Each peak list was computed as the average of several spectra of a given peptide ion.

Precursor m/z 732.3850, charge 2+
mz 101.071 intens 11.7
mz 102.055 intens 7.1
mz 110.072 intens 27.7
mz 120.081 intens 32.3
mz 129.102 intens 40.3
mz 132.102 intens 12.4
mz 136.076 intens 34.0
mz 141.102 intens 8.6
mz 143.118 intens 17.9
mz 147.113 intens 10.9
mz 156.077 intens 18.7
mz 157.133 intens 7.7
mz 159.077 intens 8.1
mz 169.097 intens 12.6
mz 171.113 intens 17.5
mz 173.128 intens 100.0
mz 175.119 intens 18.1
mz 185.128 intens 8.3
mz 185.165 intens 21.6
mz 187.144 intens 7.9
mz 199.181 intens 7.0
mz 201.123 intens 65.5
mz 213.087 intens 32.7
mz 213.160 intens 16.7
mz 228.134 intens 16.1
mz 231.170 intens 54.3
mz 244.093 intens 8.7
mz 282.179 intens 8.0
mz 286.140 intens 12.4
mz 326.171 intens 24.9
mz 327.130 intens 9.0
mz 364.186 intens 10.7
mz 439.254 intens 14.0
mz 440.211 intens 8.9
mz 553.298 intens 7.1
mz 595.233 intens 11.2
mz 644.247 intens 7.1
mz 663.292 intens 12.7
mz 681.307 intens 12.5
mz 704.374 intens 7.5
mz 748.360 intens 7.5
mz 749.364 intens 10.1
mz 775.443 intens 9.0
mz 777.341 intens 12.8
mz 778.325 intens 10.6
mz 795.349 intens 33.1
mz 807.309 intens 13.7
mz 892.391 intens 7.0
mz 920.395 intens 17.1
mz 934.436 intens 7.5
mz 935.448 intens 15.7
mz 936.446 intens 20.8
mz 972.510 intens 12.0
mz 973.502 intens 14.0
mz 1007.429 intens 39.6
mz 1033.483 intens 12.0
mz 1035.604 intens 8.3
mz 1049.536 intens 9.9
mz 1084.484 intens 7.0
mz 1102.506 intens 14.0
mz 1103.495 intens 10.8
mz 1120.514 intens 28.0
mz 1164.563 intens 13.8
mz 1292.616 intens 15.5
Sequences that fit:
1) TVYSTENPDLLVL (prob. 0.99)
PTMs: none
Elemental formula: C66H106N14O23
Monoisotopic mass: 1462.7555 Da
Bond coverage: 8 of 12
Protein: Phosphoribosylaminoimidazole-succinocarboxamide synthase (purC, P0A7D7)
Protein positions: 14-26
Fragment matches: 102.055 = imm(E), 132.102 = y1+, 136.076 = imm(Y), 173.128 = a2+, 201.123 = b2+, 213.087 = int. PD, 213.160 = y2-H2O+, 231.170 = y2+, 244.093 = int. EN, 326.171 = int. PDL, 327.130 = int. NPD, 364.186 = b3+, 439.254 = int. PDLL, 440.211 = int. NPDL, 663.292 = b6-H2O+, 681.307 = b6+, 777.341 = b7-H2O+, 778.325 = b7-NH3+, 795.349 = b7+, 1007.429 = b9+, 1102.506 = b10-H2O+, 1103.495 = b10-NH3+, 1120.514 = b10+

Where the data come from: The biological material was derived from Escherichia coli. Peptide fragmentation: HCD.